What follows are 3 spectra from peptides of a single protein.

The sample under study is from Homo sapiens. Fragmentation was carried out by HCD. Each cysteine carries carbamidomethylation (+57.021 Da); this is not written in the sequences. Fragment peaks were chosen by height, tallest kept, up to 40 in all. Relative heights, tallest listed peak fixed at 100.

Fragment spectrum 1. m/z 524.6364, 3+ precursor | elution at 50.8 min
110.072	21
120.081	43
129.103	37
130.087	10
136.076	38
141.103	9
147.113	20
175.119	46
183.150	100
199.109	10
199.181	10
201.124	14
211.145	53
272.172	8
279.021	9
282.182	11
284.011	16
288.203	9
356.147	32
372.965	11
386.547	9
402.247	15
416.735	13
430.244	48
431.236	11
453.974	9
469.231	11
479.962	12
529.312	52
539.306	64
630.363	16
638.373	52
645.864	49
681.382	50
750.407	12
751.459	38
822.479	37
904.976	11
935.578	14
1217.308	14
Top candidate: PIAPEELALVHNLR
Confidence in the match: 0.99
Peak identities: 110.07 [imm H] | 175.12 [y1] | 183.15 [a2] | 211.15 [b2] | 282.18 [b3] | 288.20 [y2] | 356.15 [PEE internal] | 402.25 [y3] | 469.23 [PEEL internal] | 539.31 [y4] | 638.37 [y5] | 645.86 [y11(2+)] | 681.38 [y12(2+)] | 750.41 [b7] | 751.46 [y6] | 935.58 [y8]

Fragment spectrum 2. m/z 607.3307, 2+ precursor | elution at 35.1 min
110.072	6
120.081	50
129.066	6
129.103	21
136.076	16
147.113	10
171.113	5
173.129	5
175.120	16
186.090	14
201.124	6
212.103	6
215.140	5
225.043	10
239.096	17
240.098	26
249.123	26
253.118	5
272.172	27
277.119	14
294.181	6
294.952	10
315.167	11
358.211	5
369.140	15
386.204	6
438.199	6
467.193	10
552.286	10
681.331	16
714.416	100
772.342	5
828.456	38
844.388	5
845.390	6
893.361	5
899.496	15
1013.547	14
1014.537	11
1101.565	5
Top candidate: LSNANPSLLER
Confidence in the match: 0.99
Peak identities: 173.13 [a2] | 175.12 [y1] | 201.12 [b2] | 315.17 [b3] | 358.21 [a4] | 386.20 [b4] | 714.42 [y6] | 828.46 [y7] | 899.50 [y8] | 1013.55 [y9]

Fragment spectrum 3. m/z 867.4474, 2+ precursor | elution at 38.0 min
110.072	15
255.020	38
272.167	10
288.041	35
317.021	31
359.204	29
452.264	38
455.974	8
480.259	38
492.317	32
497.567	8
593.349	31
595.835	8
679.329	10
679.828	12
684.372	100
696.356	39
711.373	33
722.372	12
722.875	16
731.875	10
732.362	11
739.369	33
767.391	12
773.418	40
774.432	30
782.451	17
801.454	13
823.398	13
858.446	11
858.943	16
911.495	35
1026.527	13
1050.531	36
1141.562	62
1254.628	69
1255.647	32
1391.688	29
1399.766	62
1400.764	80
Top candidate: SIAAHLDN[Deamidated]QVPVESPR
Confidence in the match: 0.99
Peak identities: 110.07 [imm H] | 272.17 [y2] | 359.20 [y3] | 452.26 [a5] | 480.26 [b5] | 593.35 [b6] | 679.33 [b13-18(2+)] | 679.83 [b13-17(2+)] | 684.37 [y6] | 696.36 [y12(2+)] | 722.88 [y13-18(2+)] | 731.88 [b14(2+)] | 767.39 [y14(2+)] | 823.40 [b8] | 858.45 [precursor-18(2+)] | 858.94 [precursor-17(2+)] | 911.50 [y8] | 1026.53 [y9] | 1050.53 [b10] | 1141.56 [y10] | 1254.63 [y11] | 1391.69 [y12]

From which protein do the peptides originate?
Small ribosomal subunit protein mS29 (DAP3, P51398).

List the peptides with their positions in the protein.
SIAAHLDNQVPVESPR (31-46), PIAPEELALVHNLR (281-294), LSNANPSLLER (383-393).

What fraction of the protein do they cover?
10% of the sequence (41 out of 398 residues).